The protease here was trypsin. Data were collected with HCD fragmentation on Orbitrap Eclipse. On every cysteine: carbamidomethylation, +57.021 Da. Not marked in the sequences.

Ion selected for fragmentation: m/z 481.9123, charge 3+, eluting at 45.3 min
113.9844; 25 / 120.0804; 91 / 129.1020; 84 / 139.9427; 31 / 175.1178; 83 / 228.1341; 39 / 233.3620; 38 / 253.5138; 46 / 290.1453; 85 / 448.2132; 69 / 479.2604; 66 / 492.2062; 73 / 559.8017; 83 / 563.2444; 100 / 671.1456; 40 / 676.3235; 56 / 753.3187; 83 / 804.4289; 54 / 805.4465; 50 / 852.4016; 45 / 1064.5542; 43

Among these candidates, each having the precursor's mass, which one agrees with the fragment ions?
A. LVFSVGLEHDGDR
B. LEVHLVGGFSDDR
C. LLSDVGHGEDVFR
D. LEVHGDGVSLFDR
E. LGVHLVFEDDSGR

Best fit: B

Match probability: 0.99
Matched peaks: 120.0804 = F immonium, 175.1178 = y1+, 290.1453 = y2+, 479.2604 = b4+, 492.2062 = y4+, 753.3187 = y7+, 805.4465 = b8+, 852.4016 = y8+